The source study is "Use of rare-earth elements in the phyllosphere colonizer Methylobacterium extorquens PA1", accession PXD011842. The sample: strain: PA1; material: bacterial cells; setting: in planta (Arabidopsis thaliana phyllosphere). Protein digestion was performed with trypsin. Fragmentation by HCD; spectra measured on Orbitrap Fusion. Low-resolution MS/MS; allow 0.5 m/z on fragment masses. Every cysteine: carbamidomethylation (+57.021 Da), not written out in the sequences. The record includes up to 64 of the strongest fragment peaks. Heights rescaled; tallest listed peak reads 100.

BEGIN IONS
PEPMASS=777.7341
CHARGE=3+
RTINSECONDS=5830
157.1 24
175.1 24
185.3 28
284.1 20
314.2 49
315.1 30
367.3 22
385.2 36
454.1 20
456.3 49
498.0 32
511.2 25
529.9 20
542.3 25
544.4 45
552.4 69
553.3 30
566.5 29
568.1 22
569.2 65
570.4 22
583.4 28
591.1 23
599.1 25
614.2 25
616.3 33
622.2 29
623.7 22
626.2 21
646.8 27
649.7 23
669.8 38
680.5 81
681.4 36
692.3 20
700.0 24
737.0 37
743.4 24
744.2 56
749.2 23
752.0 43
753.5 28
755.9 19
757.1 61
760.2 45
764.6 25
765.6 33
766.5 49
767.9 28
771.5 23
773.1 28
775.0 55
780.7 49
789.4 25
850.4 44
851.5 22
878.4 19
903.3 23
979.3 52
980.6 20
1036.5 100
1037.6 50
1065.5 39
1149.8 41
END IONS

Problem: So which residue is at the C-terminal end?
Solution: R, that is, arginine.

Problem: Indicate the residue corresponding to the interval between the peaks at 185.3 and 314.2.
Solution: A residue mass of 129.0, that of glutamate (E), matches the observed gap of 128.9.

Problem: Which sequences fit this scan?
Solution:
- IAEIAAGPDASSVLGEAVQTFER (confidence 0.98)

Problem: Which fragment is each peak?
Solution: y1 at 175.1 | y4 at 552.4 | y5 at 680.5 | y7 at 850.4 | y8 at 979.3 | y9 at 1036.5 | y10 at 1149.8 | b2 at 185.3 | b3 at 314.2 | b6 at 569.2 | b7 at 626.2 | b12++ at 542.3 | b17-H2O++ at 767.9 | a2 or y1-H2O at 157.1 | y4 iso1 at 553.3 | y5 iso1 at 681.4 | y7 iso1 at 851.5 | y9 iso1 at 1037.6

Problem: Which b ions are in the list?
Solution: b2, b3, b6, b7 and b12.